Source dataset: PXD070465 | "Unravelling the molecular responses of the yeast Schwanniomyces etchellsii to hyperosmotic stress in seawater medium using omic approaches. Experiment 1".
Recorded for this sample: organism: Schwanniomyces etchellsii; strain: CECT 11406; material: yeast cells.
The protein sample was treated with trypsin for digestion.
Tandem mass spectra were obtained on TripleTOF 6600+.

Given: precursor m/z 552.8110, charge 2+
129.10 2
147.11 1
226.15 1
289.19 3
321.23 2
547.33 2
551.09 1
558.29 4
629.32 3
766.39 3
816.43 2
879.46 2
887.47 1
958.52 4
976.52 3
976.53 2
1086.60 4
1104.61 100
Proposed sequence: KPLHAPGDAAK
Match confidence: very high, 99%
Next best: none in contention
Modifications: none | Theoretical neutral mass: 1103.6087 Da | Intensity explained: 95% | Measured neutral mass: 1103.607 Da | Residues whose order the peaks leave open: P6-D8
Explained peaks:
* 129.10 = y1-H2O
* 147.11 = y1
* 226.15 = b2
* 289.19 = y3
* 321.23 = b3-H2O
* 547.33 = b5
* 558.29 = y6
* 629.32 = y7
* 766.39 = y8
* 816.43 = b8
* 879.46 = y9
* 887.47 = b9
* 958.52 = b10
* 976.52 = y10
* 1104.61 = parent